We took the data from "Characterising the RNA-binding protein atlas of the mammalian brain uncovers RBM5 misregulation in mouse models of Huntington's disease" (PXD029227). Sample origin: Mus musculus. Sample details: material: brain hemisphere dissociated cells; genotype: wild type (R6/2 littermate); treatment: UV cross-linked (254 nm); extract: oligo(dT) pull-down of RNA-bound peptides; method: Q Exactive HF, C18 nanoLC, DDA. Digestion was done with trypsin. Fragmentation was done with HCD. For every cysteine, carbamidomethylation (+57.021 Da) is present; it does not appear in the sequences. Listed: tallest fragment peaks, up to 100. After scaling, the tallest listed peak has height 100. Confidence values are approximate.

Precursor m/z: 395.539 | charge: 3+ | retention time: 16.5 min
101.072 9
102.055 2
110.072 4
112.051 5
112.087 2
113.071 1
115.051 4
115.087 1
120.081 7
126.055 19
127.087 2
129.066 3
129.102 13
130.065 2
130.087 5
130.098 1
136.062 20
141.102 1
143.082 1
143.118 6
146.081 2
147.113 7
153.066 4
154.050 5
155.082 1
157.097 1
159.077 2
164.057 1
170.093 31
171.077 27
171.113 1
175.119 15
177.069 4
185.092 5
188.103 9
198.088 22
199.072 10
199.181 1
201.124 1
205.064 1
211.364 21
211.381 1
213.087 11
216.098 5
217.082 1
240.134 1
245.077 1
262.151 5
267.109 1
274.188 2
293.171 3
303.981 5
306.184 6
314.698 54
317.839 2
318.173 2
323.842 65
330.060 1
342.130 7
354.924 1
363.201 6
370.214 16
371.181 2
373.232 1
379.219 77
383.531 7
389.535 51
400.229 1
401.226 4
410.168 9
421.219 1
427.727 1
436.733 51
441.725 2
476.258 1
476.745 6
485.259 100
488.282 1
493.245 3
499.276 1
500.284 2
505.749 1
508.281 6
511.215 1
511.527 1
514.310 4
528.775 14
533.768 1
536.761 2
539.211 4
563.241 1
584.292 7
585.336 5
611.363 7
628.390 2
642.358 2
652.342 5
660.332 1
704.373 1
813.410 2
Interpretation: QSPDEPLRSR, probability 0.99
Mods: none | Calculated mass: 1183.5945 Da | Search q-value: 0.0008 | Protein's organism: Mus musculus | Order taken from the database: P6-R8
Peak annotations: 485.259 [y8++], 379.219 [y6++], 323.842 [y8+++], 314.698 [y5++], 436.733 [y7++], 389.535 [p-H2O+++], 198.088 [b2-H2O], 370.214 [y6-H2O++], 175.119 [y1], 528.775 [y9++], 213.087 [internal-PD], 199.072 [b2-NH3], 410.168 [b4-H2O], 188.103 [a2], 101.072 [a1], 611.363 [y5-NH3], 342.130 [internal-PDE], 476.745 [y8-NH3++], 306.184 [y5-NH3++], 216.098 [b2], 185.092 [internal-SP], 262.151 [y2], 539.211 [b5-H2O], 514.310 [y4-NH3], 401.226 [y3-NH3], 628.390 [y5], 102.055 [imm. E], 112.087 [imm. R-NH3], 505.749 [b9++], 476.258 [y8-H2O++], 245.077 [internal-DE], 427.727 [y7-H2O++], 217.082 [internal-DE-CO], 157.097 [internal-SP-CO]